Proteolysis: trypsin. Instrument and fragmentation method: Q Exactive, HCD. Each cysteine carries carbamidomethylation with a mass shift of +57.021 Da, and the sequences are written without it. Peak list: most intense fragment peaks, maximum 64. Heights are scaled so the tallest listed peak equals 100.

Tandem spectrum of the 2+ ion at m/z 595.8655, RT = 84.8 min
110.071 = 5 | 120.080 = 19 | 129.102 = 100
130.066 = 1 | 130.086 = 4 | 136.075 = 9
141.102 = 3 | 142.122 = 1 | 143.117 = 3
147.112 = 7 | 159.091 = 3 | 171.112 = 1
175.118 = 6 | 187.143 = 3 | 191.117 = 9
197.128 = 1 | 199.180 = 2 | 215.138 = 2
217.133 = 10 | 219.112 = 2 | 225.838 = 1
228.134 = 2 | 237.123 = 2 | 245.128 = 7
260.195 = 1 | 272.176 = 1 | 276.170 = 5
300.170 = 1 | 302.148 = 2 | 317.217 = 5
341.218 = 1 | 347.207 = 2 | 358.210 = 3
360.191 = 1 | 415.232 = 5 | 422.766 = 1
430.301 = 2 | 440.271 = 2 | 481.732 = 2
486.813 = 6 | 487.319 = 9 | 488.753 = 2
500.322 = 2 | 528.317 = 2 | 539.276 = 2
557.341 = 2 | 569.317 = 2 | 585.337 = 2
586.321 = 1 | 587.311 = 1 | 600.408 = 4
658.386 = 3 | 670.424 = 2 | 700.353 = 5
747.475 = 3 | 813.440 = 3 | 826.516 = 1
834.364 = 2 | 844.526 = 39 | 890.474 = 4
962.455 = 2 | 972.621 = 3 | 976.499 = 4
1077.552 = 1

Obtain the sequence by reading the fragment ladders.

Precursor m/z 595.8655 at 2+ works out to 1189.716 Da neutral mass.

Take water plus a proton (19.018) as the start and read the y series from the C-terminus:
y1 147.112: +128.094 = K
y2 260.195: +113.083 = L/I
y3 317.217: +57.022 = G
y4 430.301: +113.084 = L/I
y5 487.319: +57.018 = G
y6 600.408: +113.089 = L/I
y7 747.475: +147.067 = F
y8 844.526: +97.051 = P
y9 972.621: +128.095 = K
Delta (MH+ - last y): 218.10 = a gap, perhaps A + F

b ladder from the N-terminus, baseline proton = 1.007:
b2 219.112: +218.105 = a gap, perhaps A + F
b3 347.207: +128.095 = K

What the steps support is {218.105}KPFLGLGLK; they leave the rest open. Mass does not tell L from I, so L stands for either.

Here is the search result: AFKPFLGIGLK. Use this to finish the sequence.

AF weighs 218.106, for the gap of 218.105.
Total: 1189.722 Da calculated, 1189.716 Da from the precursor.

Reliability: high, 99%
Identified fragments:
147.112 → y1
260.195 → y2
317.217 → y3
430.301 → y4
487.319 → y5
600.408 → y6
747.475 → y7
844.526 → y8
422.766 → y8(2+)
972.621 → y9
486.813 → y9(2+)
219.112 → b2
347.207 → b3
129.102 → y1-H2O
130.086 → y1-NH3
191.117 → a2
228.134 → internal GIG
341.218 → internal LGIG
358.210 → internal PFL
415.232 → internal PFLG
528.317 → internal PFLGI
585.337 → internal PFLGIG
120.080 → Imm-F